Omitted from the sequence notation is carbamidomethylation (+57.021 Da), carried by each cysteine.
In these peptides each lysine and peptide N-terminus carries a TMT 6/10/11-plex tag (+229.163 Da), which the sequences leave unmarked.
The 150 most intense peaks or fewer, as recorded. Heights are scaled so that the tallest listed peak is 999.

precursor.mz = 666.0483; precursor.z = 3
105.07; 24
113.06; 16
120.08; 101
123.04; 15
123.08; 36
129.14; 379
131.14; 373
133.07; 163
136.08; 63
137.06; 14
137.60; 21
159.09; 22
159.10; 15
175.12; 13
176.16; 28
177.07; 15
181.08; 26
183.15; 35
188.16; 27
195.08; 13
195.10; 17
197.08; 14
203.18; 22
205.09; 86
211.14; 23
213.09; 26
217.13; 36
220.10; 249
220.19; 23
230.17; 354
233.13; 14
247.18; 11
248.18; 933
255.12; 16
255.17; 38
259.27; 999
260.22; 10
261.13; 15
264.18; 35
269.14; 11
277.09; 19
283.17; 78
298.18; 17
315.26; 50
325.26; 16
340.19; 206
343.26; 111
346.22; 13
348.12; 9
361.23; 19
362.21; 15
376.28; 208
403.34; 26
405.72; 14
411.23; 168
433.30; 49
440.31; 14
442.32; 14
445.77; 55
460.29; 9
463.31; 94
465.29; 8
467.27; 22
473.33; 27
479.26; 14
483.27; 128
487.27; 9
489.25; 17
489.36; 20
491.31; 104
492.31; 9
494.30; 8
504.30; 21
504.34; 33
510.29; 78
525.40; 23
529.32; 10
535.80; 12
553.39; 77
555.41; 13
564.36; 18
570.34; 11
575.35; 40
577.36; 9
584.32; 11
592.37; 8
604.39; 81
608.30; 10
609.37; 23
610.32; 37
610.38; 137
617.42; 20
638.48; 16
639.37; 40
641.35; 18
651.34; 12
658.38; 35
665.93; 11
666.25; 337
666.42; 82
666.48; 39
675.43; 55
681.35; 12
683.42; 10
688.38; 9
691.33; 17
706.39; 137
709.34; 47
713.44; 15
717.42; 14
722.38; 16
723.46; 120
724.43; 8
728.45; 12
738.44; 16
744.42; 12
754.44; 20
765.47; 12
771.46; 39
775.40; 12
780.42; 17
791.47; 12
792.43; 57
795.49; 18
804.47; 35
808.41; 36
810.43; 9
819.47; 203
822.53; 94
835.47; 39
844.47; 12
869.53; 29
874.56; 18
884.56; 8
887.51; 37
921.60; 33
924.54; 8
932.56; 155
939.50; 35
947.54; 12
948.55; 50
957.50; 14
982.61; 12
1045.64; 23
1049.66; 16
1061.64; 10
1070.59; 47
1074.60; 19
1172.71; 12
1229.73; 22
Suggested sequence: IMTMLLIM(ox)EALDK
Assignment confidence: 0.99
Not ruled out: n/a
Molecular formula: C83[13C]8H160N16[15N]2O24S3
Monoisotopic mass: 1995.1224 Da
Mass error: +0.3 ppm
Share of listed intensity explained: 27%
Backbone bonds with an ion: 11 of 12
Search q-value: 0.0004
Protein match: D-alanyl-D-alanine carboxypeptidase DacF (dacF, P38422)
Location: 68-80
Observed mass: 1995.123 Da
Residues the ladder does not order: M2-T3
Peak identities:
- 376.28: y1
- 491.31: y2
- 604.39: y3
- 675.43: y4
- 804.47: y5
- 343.26: b1
- 575.35: b3
- 706.39: b4
- 819.47: b5
- 932.56: b6
- 1045.64: b7
- 887.51: y6-CH4SO
- 688.38: b4-H2O
- 315.26: a1
- 791.47: a5
- 230.17: cleaved tag
- 129.14: tag reporter
- 131.14: tag reporter
- 492.31: y2 13C

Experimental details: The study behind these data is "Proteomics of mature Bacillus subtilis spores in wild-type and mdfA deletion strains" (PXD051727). Sample: Bacillus subtilis PY79. Sample details: strain: PY79; material: mature spores; extract: high pH reversed-phase peptide fraction; fraction: 8. Cleavage enzyme: trypsin. Analysis was carried out on Orbitrap Fusion.